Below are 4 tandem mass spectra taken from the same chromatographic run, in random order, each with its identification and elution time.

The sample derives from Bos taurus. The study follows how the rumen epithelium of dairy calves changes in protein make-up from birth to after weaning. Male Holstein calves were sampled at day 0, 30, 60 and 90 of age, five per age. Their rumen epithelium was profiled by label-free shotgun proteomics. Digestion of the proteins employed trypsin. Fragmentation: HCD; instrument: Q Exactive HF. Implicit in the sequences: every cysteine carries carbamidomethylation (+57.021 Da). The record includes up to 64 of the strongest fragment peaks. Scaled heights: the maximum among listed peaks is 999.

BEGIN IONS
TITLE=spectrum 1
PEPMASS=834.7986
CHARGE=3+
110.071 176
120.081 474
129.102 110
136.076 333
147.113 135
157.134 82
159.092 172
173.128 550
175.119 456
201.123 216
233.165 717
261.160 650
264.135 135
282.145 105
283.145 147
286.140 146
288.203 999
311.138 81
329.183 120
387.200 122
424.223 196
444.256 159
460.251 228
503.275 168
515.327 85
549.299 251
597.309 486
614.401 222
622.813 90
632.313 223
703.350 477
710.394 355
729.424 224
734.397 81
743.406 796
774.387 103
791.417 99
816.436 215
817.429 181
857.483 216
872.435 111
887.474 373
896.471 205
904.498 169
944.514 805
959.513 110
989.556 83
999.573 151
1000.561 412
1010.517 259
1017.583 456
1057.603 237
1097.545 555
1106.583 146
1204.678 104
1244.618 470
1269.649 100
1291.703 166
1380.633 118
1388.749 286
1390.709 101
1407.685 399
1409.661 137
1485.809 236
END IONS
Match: QQLNIHGLLPPSFISQDVQVLR (prob. 0.99)
Peak identities: 110.07 imm. H; 120.08 imm. F; 173.13 internal-IS-CO; 175.12 y_1; 201.12 internal-IS; 233.17 internal-FI-CO; 261.16 internal-FI; 264.14 internal-PPS-H2O; 282.15 internal-PPS; 288.20 y_2; 329.18 internal-ISQ; 387.20 b_7-H2O 2+; 515.33 y_4; 549.30 b_10-NH3 2+; 614.40 y_5; 729.42 y_6; 734.40 b_6; 743.41 y_13 2+; 774.39 b_7-NH3; 791.42 b_7; 857.48 y_7; 887.47 b_16 2+; 904.50 b_8; 944.51 y_8; 999.57 b_9-H2O; 1000.56 b_9-NH3; 1017.58 b_9; 1057.60 y_9; 1204.68 y_10; 1291.70 y_11; 1388.75 y_12; 1485.81 y_13
Recorded at 53.8 min

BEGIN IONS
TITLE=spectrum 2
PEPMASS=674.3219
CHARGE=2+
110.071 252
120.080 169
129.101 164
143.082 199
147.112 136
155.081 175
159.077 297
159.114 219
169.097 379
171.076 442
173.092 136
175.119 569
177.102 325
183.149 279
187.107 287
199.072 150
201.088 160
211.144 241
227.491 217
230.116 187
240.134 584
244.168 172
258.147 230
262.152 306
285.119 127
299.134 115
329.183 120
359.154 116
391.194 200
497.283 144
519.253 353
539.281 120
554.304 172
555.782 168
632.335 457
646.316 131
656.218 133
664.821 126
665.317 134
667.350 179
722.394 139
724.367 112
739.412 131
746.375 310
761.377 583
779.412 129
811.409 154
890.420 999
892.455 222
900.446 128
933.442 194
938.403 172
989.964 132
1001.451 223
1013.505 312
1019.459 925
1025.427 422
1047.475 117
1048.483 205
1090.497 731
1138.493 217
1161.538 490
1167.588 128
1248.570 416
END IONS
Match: VSAAEEELQESR (prob. 0.99)
Peak identities: 143.08 internal-AA; 159.08 internal-SA; 159.11 a_2; 169.10 b_2-H2O; 173.09 internal-AE-CO; 175.12 y_1; 187.11 b_2; 201.09 internal-AE; 240.13 b_3-H2O; 258.15 b_3; 262.15 y_2; 329.18 b_4; 359.15 internal-SAAE; 391.19 y_3; 519.25 y_4; 632.34 y_5; 665.32 p-H2O 2+; 761.38 y_6; 890.42 y_7; 1001.45 y_8-H2O; 1019.46 y_8; 1090.50 y_9; 1161.54 y_10; 1248.57 y_11
Recorded at 17.6 min

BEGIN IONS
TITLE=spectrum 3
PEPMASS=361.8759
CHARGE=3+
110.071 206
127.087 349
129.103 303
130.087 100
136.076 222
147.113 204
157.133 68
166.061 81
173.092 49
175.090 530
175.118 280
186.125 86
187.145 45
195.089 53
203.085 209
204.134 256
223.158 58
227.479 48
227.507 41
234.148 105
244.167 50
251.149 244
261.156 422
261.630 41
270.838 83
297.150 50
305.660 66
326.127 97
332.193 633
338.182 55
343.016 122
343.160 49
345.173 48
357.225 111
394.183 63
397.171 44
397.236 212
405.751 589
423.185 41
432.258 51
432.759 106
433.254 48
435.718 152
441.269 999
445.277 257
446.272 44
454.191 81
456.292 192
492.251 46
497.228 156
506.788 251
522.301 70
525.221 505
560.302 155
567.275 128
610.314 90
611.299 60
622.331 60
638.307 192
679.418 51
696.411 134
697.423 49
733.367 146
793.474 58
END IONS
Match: AMAPTRPLAR (prob. 0.99)
Peak identities: 175.09 a_2; 175.12 y_1; 203.09 b_2; 270.84 y_7 3+; 305.66 b_6-H2O 2+; 357.23 y_6 2+; 397.24 y_7-NH3 2+; 405.75 y_7 2+; 432.26 y_8-H2O 2+; 432.76 y_8-NH3 2+; 441.27 y_8 2+; 456.29 y_4; 506.79 y_9 2+; 610.31 b_6-H2O; 611.30 b_6-NH3; 696.41 y_6-NH3; 793.47 y_7-NH3
Recorded at 11.9 min

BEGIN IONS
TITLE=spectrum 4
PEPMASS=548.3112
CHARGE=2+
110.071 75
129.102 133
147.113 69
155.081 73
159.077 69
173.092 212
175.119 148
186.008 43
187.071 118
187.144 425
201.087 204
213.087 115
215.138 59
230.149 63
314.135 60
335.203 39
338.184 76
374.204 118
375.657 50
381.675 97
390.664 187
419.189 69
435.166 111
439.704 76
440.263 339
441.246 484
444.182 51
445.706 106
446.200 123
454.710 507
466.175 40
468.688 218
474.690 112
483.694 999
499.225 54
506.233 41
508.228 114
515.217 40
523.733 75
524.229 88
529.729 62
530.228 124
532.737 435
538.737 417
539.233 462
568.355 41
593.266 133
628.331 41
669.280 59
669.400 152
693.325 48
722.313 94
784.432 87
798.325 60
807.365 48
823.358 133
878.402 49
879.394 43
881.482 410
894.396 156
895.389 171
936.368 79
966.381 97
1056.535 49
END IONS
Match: TLPDTKPAPR (prob. 0.99)
Peak identities: 175.12 y_1; 187.14 a_2; 215.14 b_2; 314.14 internal-PDT; 335.20 y_6 2+; 440.26 y_4; 441.25 y_8 2+; 568.36 y_5; 669.40 y_6; 784.43 y_7; 881.48 y_8
Recorded at 9.5 min